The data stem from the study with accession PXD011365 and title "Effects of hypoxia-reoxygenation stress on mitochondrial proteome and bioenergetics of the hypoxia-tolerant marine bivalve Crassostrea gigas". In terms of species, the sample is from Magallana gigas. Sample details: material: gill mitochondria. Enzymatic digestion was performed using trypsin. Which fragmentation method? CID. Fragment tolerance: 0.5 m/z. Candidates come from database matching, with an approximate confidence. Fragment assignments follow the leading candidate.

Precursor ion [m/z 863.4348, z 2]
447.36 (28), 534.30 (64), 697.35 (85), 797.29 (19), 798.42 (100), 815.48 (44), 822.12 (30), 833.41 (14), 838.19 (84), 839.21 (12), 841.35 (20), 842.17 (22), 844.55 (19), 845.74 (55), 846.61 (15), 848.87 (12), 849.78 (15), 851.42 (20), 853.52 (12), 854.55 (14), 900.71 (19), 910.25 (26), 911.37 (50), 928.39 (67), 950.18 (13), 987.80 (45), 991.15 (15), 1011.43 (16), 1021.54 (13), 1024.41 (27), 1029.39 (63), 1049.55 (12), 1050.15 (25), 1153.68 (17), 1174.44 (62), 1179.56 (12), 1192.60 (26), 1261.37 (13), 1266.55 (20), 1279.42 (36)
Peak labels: y7 = 798.42, y6 = 697.35, b9 = 928.39, y5 = 534.30, b10 = 1029.39, y8 = 911.37, b8 = 815.48, b12 = 1279.42, y4 or y8-H2O++ = 447.36, y9 = 1024.41, b11 = 1192.60, y11 = 1266.55, b8-H2O = 797.29, y10 = 1153.68, b10-H2O = 1011.43, precursor-H2O++ = 854.55
Proposed sequence: SSDAVLELITYSNDAK - 0.99
Elemental formula: C74H120N18O29 | Calculated monoisotopic mass: 1724.8469 Da | Precursor error: +4.7 ppm | Cleavages seen: 8 of 15 | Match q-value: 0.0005 | Species: Magallana gigas | Neutral mass: 1724.855 Da